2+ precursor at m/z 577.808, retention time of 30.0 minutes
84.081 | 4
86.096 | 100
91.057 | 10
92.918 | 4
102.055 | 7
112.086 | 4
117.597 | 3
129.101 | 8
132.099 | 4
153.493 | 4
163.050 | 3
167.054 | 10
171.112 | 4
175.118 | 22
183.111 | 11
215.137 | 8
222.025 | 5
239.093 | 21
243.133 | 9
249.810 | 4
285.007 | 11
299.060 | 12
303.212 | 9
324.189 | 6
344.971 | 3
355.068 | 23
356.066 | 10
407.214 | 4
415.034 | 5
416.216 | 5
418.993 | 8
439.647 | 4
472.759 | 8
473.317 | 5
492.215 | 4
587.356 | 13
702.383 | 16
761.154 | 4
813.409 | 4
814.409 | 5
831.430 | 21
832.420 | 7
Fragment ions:
| m/z | ion |
|---|---|
| 84.081 | imm(K-NH3) |
| 86.096 | imm(L/I) |
| 102.055 | imm(E) |
| 112.086 | imm(R-NH3) |
| 171.112 | internal AV |
| 175.118 | y1 |
| 183.111 | a2 |
| 215.137 | internal IE-CO |
| 243.133 | internal IE |
| 303.212 | y2 |
| 324.189 | b3 |
| 407.214 | y7-H2O++ |
| 416.216 | y7++ |
| 472.759 | y8++ |
| 473.317 | y4 |
| 587.356 | y5 |
| 702.383 | y6 |
| 813.409 | y7-H2O |
| 814.409 | y7-NH3 |
| 831.430 | y7 |
Shortlist:
  [Gln->pyro-Glu]-QVIEDNAVKR, near certain, 99%
Modified residues: cyclisation to pyroglutamate on the N-terminus; Elemental formula: C49H83N15O17; Intensity explained: 62%; Bonds covered: 7 of 9; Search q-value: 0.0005

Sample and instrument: Sample from Nitrospira moscoviensis. Conditions of this sample: run type: fraction series; strain: M-1; genome: NZ_CP011801.1; material: cells; medium: NOB mineral salts medium with nitrite; setting: membrane bioreactor, steady state; extract: soluble protein fraction, high pH reversed-phase fractionated; fraction: high pH fraction 1. Digestion: trypsin. The mass spectrometer used for acquisition was Q Exactive.